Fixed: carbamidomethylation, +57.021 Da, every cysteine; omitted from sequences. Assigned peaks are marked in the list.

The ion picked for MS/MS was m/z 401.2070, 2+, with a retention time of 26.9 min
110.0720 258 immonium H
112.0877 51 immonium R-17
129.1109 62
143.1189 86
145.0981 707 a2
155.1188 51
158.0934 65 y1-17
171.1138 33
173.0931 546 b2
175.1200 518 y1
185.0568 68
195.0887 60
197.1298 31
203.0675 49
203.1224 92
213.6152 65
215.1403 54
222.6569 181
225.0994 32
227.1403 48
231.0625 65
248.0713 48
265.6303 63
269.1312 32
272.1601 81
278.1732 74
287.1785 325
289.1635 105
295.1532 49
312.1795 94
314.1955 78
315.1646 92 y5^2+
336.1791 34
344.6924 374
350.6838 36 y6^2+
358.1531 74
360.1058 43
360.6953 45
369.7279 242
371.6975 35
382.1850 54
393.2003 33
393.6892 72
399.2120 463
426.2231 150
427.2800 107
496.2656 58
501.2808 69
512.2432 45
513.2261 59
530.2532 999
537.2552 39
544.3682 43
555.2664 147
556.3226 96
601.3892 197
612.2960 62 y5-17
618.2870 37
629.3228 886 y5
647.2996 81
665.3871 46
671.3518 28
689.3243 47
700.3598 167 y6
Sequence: TAGHM(ox)LR
ID confidence: 0.75
Other possibilities: none of these (0.25)

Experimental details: Origin (species): Rhizobium etli CFN 42. Recorded for this sample: strain: CFN42; material: bacteroids from root nodules; setting: symbiosis with Phaseolus vulgaris; time: 18 days post-inoculation. Proteins were cut into peptides with trypsin. Tandem mass spectra were obtained on LTQ by means of HCD fragmentation.